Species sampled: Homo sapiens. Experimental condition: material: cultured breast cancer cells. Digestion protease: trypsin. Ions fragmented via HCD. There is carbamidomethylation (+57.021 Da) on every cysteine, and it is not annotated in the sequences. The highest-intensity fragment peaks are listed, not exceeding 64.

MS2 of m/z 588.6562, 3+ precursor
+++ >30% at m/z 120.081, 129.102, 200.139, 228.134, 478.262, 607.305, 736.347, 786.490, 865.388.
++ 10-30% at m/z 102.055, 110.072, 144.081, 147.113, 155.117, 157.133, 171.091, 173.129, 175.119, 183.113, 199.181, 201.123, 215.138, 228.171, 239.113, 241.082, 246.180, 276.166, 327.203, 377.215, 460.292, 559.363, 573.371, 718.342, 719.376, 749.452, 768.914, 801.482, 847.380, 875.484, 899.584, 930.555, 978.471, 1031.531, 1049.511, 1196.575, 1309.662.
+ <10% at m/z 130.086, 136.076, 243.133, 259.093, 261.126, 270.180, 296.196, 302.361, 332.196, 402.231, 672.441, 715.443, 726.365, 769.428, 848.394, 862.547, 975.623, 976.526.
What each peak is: 200.139: a2, 736.347: y6, 865.388: y7, 478.262: y4, 607.305: y5, 786.490: b7, 228.134: b2, 120.081: Imm-F, 377.215: y3, 847.380: y7-H2O, 102.055: Imm-E, 175.119: y1, 460.292: int. KLFA, 276.166: y2, 718.342: y6-H2O, 768.914: y13(2+), 1196.575: y10, 978.471: y8, 327.203: b3, 1309.662: y11, 241.082: int. EE-H2O, 1049.511: y9, 228.171: int. VK, 719.376: y12(2+), 215.138: int. IE-CO, 259.093: int. EE, 243.133: int. IE, 332.196: int. LFA, 715.443: b6
Rank 1: NIVKLFAIEEETTTR
Reliability: 0.99
Elemental formula: C78H130N20O26
Theoretical neutral mass: 1762.9465 Da
Error: +0.1 ppm
Backbone bonds with an ion: 13 of 14
Taxon: Homo sapiens